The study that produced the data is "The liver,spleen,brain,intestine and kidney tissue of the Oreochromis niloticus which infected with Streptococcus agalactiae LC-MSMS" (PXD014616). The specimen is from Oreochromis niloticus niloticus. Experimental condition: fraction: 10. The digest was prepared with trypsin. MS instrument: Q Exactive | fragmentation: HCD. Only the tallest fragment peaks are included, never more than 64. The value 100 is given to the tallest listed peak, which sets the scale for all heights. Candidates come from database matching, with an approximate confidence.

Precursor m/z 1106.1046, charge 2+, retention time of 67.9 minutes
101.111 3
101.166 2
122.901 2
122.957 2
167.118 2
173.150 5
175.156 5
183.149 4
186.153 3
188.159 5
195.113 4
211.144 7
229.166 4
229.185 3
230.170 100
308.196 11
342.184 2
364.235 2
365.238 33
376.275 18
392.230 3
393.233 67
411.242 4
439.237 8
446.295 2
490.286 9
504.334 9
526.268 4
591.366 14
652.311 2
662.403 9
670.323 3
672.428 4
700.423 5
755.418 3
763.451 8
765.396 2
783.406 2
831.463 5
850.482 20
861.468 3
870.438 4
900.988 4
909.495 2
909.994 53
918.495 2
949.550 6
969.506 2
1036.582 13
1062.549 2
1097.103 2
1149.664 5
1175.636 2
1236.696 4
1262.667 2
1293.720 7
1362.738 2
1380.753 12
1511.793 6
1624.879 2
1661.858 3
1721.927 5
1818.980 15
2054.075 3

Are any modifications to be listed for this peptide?
Yes; a TMT 6/10/11-plex tag on the N-terminus and a TMT 6/10/11-plex tag on K17.

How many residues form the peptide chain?
It has 17 residues.

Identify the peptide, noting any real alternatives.
[TMT6plex]-YPPLMSGSLSVSTASQK[TMT6plex]
Probability: 0.99
Runners-up: nothing close

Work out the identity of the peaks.
376.275	y1
504.334	y2
591.366	y3
662.403	y4
763.451	y5
850.482	y6
949.550	y7
1036.582	y8
1149.664	y9
1236.696	y10
1293.720	y11
1380.753	y12
1511.793	y13
1624.879	y14
1721.927	y15
861.468	y15²⁺
1818.980	y16
909.994	y16²⁺
393.233	b1
490.286	b2
700.423	b4
831.463	b5
918.495	b6
1062.549	b8
1175.636	b9
1262.667	b10
1362.738	y12-H2O
900.988	y16-H2O²⁺
365.238	a1
672.428	a4
1097.103	prec-H2O²⁺
167.118	PP-CO internal
183.149	PL-CO internal
195.113	PP internal
211.144	PL internal
308.196	PPL internal
342.184	PLM internal
439.237	PPLM internal
526.268	PPLMS internal
230.170	intact tag

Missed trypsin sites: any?
None present.

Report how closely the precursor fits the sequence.
The computed m/z is 1106.1084; the error is therefore -3.4 ppm.

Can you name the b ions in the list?
b1, b2, b4, b5, b6, b8, b9 and b10.